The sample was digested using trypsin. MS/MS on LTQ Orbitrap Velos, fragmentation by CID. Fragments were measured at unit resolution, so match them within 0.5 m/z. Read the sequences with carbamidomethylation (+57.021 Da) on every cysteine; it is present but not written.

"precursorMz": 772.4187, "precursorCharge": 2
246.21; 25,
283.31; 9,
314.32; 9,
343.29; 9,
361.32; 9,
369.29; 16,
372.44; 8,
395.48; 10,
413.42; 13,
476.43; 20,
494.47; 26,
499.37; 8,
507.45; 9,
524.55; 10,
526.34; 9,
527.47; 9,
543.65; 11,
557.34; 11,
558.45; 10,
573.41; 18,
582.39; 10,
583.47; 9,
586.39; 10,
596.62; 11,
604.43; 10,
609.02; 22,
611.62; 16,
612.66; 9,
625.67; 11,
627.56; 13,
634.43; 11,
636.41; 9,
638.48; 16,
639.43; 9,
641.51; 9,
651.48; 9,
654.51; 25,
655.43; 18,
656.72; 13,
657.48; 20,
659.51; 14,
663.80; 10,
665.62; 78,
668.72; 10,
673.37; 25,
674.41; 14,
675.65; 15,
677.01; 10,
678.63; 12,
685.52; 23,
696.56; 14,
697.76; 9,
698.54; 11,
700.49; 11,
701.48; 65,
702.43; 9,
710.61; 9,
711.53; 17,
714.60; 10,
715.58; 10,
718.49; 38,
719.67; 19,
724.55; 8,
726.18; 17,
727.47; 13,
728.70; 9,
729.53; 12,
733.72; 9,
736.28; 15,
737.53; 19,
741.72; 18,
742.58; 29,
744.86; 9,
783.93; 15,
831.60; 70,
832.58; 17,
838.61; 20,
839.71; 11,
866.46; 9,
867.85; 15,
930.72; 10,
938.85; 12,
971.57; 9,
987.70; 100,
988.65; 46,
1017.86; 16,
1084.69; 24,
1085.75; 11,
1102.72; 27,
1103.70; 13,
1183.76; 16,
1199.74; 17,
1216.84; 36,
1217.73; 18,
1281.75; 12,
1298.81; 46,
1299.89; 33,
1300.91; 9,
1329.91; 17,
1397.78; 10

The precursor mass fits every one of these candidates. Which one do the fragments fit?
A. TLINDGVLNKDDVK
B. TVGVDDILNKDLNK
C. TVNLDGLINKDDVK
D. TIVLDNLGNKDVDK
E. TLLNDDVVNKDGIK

Option A: TLINDGVLNKDDVK. Per candidate, the matched b and y ions number 18 for A, 2 for B, 11 for C, 11 for D and 10 for E.

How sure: almost certain, 99%
Assignments:
| m/z | ion |
|---|---|
| 987.70 | y9 |
| 665.62 | y12++ |
| 831.60 | y7 |
| 701.48 | y6-NH3 |
| 988.65 | y9 isotope |
| 1298.81 | b12 |
| 718.49 | y6 |
| 1216.84 | y11 |
| 1299.89 | b12 isotope |
| 1102.72 | y10 |
| 494.47 | y9++ |
| 246.21 | y2 |
| 1084.69 | y10-H2O |
| 609.02 | y11++ |
| 476.43 | y4 |
| 719.67 | y6 isotope |
| 1217.73 | y11 isotope |
| 1329.91 | y12 |
| 832.58 | y7 isotope |
| 1199.74 | y11-NH3 |
| 1183.76 | b11 |
| 1103.70 | y10 isotope |
| 1281.75 | b12-NH3 |
| 700.49 | y6-H2O |
| 1085.75 | y10-H2O isotope |
| 557.34 | b5 |
| 586.39 | a6 or y5-H2O |
| 930.72 | y8 |
| 1397.78 | b13 |
| 604.43 | y5 |
| 702.43 | y6-NH3 isotope |
| 361.32 | y3 |
| 343.29 | y3-H2O |